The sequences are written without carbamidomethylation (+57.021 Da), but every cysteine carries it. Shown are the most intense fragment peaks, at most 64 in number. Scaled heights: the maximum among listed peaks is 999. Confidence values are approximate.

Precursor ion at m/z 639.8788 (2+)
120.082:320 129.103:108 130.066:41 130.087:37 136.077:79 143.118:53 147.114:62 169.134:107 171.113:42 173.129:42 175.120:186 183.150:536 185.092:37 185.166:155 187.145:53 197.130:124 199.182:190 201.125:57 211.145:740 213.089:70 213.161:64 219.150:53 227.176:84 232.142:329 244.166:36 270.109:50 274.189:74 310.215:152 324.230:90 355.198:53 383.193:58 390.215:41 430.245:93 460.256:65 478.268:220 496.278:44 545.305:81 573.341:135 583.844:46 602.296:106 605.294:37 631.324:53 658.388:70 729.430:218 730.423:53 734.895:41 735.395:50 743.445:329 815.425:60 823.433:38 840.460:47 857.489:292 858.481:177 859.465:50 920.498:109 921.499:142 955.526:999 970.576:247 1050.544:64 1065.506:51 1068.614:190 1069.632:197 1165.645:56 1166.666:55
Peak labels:
mz,ion
175.120,y1+ +R
232.142,y2+ +G
460.256,y4+ +IN(deam)
573.341,y5+ +L
743.445,y7+ +GI
858.481,y8+ +D
955.526,y9+ +P
478.268,y9++
1068.614,y10+ +L
211.145,b2+ +LP
324.230,b3+ +L
840.460,y8-H2O+
183.150,a2+
143.118,int GI-CO
171.113,int GI
185.092,int PD-CO
199.182,int IL-CO
213.089,int PD
227.176,int IL
270.109,int PDG
383.193,int LPDG
496.278,int PDGIL
Sequence: LPLPDGILIN(deam)GR [confident, 98%]
Monoisotopic mass: 1277.7343 Da
Intensity explained: 55%

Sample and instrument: Organism of origin: Arabidopsis thaliana. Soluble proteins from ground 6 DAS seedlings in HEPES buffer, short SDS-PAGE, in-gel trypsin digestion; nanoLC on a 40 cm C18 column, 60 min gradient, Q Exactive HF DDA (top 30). Experimental condition: strain: Col-0; genotype: wild type; material: seedlings (cotyledons); treatment: lincomycin; time: 6 days after sowing; extract: soluble protein fraction. The protease used was trypsin.